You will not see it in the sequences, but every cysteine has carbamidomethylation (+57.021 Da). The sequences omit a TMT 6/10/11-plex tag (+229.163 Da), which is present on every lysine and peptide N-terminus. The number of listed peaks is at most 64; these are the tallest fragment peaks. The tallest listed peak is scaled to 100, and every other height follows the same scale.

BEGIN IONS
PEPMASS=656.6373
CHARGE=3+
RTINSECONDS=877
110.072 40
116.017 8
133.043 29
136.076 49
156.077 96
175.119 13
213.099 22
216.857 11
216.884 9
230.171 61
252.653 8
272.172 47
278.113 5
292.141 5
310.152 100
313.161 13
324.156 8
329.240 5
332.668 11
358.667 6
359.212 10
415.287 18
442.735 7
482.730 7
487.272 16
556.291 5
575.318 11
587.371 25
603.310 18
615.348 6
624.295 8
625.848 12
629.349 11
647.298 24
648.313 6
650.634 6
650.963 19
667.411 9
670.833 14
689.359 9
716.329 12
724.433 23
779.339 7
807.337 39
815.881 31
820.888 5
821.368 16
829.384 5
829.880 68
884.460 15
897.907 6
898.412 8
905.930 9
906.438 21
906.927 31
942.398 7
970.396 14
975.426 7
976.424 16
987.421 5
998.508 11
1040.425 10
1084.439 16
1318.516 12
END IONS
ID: EQCCYNCGKPGH
Certainty: 0.99
Mods: only the fixed ones | Measured neutral mass: 1966.890 Da | Termini: one end was not made by the enzyme | Order not fixed by the main ion series: none
Assigned peaks: y1+ (156.077) | y2+ (213.099) | y3+ (310.152) | y4+ (667.411) | y5+ (724.433) | y6+ (884.460) | y6++ (442.735) | y7+ (998.508) | b1+ (359.212) | b2+ (487.272) | b3+ (647.298) | b4+ (807.337) | b5+ (970.396) | b6+ (1084.439) | b9++ (829.880) | y3-H2O+ (292.141) | b9-NH3++ (821.368) | b11-H2O++ (897.907) | b11-NH3++ (898.412) | a4+ (779.339) | a5+ (942.398) | precursor-H2O+++ (650.634) | precursor-NH3+++ (650.963) | int YN (278.113) | int GK (415.287) | int CGK (575.318) | int NCGK (689.359) | imm. H (110.072) | imm. C(cam) (133.043) | imm. Y (136.076) | intact tag (230.171)

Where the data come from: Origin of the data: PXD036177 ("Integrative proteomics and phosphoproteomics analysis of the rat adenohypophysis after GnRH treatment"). Organism of origin: Rattus norvegicus. Sample conditions: material: adenohypophysis; multiplexed conditions: negative control and GnRH (gonadorelin) treated. Protein digestion was performed with trypsin. Spectra were acquired by HCD fragmentation; the instrument was Q Exactive HF.